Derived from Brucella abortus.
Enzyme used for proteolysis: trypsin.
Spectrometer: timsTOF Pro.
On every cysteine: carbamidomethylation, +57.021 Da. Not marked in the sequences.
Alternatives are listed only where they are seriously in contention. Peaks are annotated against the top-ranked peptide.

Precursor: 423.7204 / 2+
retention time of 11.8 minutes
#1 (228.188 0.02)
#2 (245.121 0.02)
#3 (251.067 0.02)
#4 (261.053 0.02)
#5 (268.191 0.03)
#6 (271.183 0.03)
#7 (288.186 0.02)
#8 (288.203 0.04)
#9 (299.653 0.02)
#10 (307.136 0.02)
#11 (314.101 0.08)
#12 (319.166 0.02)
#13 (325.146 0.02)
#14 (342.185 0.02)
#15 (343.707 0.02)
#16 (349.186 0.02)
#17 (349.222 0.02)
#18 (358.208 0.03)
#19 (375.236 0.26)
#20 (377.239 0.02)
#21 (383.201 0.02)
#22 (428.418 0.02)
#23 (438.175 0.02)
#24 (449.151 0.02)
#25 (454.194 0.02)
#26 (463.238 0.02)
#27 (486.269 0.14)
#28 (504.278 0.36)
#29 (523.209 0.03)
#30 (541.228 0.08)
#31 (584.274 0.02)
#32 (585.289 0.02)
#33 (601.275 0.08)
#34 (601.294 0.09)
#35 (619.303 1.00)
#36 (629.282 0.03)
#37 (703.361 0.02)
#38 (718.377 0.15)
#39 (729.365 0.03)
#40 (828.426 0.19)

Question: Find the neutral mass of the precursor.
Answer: The value is 845.426 Da, the product of (m/z − 1.00728) and 2.

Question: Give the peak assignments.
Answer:
ion	m/z
y_2+	288.203
y_3+	375.236
y_4+	504.278
y_5+	619.303
y_6+	718.377
y_3-NH3+	358.208
y_4-H2O+	486.269
y_5-H2O+	601.294
b_4-H2O+	454.194
b_5-H2O+	541.228

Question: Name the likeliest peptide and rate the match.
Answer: QVDESLR
Match probability: 0.99
Other possibilities: n/a